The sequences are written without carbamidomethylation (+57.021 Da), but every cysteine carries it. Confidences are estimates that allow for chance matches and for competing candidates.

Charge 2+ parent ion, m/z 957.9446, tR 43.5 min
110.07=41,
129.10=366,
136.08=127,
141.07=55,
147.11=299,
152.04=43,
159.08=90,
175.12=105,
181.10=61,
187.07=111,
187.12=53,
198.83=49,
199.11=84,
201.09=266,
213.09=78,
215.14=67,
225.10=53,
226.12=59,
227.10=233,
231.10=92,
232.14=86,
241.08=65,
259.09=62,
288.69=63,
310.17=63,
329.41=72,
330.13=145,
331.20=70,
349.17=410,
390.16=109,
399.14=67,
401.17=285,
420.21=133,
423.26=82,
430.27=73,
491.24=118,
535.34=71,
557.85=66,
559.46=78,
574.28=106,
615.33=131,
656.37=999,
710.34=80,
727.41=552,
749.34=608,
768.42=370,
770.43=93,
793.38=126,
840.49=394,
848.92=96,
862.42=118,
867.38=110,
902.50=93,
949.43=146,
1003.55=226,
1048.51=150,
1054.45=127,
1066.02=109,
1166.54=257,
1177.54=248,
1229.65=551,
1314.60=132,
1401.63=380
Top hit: AEEAISHEWISGNAASDK [0.99]
Formula: C81H123N23O31
Calculated mass: 1913.8755 Da
Precursor mass error: -0.5 ppm
Bond coverage: 13 of 17
Taxon: Homo sapiens
Order not shown by the fragments: A1-E2, S11-N13, S16-D17
Peak annotations: y8 = 749.34; y3 = 349.17; y13 = 1401.63; y1-H2O = 129.10; y1 = 147.11; b4 = 401.17; b2 = 201.09; b10 = 1166.54; y11 = 1177.54; y10 = 1048.51; prec-NH3^2+ = 949.43; b3 = 330.13; y4 = 420.21; y12 = 1314.60; y15^2+ = 793.38; y9 = 862.42; y5 = 491.24; b8 = 867.38; imm H = 110.07

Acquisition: This sample is of Homo sapiens origin. Peptide fragmentation: HCD.